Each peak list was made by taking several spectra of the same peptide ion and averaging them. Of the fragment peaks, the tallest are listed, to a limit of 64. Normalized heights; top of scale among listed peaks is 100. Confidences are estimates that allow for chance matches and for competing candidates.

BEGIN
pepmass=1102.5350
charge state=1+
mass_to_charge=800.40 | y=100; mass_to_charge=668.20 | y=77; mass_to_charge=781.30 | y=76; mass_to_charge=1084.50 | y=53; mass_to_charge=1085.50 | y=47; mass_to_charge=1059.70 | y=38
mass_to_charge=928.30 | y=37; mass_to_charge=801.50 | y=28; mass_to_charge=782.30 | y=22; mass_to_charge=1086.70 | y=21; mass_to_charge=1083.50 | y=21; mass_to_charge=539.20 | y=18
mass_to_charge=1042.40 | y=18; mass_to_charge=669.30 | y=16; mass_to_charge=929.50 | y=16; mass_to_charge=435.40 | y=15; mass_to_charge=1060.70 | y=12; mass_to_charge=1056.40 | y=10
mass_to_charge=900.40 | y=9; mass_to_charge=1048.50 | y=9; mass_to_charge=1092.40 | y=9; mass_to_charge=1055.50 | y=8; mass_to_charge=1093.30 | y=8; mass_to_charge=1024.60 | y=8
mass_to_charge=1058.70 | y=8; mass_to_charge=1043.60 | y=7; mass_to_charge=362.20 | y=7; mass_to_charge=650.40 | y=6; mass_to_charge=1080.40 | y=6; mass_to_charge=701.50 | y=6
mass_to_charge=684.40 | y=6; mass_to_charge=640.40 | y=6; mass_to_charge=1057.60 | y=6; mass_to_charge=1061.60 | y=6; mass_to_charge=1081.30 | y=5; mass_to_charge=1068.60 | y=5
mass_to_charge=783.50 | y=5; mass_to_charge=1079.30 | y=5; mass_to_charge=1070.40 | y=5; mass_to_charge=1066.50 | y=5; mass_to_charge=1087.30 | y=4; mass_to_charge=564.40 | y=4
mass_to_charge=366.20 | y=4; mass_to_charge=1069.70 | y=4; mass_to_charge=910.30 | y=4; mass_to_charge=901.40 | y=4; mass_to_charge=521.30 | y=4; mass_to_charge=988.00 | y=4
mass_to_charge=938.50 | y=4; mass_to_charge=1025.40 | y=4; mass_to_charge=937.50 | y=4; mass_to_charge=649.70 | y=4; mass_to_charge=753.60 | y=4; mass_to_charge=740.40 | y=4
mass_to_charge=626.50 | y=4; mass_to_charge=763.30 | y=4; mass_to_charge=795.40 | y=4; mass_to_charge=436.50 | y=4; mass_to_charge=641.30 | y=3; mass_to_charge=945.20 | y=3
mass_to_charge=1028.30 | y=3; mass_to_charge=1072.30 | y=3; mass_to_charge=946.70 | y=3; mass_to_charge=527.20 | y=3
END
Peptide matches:
1) (ac)-MEVHELFR, probability 99%
Modifications: acetylation on the N-terminus; Molecular formula: C49H75N13O14S; Theoretical neutral mass: 1101.5277 Da; Species: Rattus norvegicus; Order taken from the database: M1-E2, V3-H4
Identified fragments:
539.20 → b_4
668.20 → b_5
669.30 → b_5+i
763.30 → b_6-H2O
781.30 → b_6
782.30 → b_6+i
800.40 → y_6
801.50 → y_6+i
900.40 → a_7
928.30 → b_7
1084.50 → precursor-H2O

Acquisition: The sample was sourced from Rattus norvegicus. Note that fragmentation was by CID. Fragments were measured at unit resolution, so match them within 0.5 m/z.